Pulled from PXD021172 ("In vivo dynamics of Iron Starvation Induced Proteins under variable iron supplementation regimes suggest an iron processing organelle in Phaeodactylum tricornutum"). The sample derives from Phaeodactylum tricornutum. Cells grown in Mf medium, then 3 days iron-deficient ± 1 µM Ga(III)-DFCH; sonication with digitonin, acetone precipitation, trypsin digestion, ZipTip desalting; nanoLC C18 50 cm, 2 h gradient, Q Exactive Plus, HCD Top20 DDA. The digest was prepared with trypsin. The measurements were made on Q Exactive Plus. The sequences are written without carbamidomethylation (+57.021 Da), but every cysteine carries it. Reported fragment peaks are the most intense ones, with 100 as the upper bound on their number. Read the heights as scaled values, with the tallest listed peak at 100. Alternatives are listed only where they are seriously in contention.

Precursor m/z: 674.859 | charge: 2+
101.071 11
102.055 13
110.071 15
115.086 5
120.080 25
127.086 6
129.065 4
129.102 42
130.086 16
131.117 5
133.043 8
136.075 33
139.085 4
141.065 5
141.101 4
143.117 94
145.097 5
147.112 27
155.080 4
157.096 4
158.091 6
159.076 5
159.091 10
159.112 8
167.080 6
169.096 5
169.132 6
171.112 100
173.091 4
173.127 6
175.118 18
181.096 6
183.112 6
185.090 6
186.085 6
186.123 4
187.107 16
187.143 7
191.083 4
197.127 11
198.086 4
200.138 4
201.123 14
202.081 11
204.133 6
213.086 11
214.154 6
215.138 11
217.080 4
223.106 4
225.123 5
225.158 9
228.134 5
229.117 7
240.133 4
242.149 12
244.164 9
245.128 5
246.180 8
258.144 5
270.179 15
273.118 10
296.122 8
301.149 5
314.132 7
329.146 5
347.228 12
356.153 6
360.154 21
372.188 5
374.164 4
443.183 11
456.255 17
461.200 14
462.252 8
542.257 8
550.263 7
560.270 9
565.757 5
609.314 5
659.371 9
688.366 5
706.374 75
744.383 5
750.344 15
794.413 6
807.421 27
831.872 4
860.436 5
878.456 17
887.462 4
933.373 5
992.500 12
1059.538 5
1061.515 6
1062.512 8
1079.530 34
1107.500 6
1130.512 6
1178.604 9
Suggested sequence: AVVSNATPFDTVK - high
Cleavages seen: 10 of 12
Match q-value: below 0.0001
Protein match: Amine oxidase domain-containing protein (PTTT1_LOCUS4330, A0A8J9X0M0)
Position in protein: 165-177
Protein's organism: Phaeodactylum tricornutum
Observed mass: 1347.703 Da
Order not shown by the fragments: A1-V2, P8-F9
Peak labels:
120.080	immonium F
129.102	y1-H2O
130.086	y1-NH3
143.117	a2
145.097	AT-CO internal
147.112	y1
155.080	AT-H2O internal
158.091	NA-CO internal
159.112	VS-CO internal
169.096	VS-H2O internal
171.112	b2
173.091	AT internal
173.127	TV-CO internal
183.112	TV-H2O internal
186.085	NA internal
187.107	VS internal
201.123	TV internal
202.081	SN internal
217.080	DT internal
245.128	PF internal
246.180	y2
270.179	b3
273.118	SNA internal
301.149	VSN internal
347.228	y3
360.154	PFD internal
372.188	VSNA internal
374.164	SNAT internal
461.200	TPFD internal
462.252	y4
560.270	PFDTV internal
688.366	y6-H2O
706.374	y6
807.421	y7
878.456	y8
887.462	b9
992.500	y9
1061.515	y10-H2O
1062.512	y10-NH3
1079.530	y10
1178.604	y11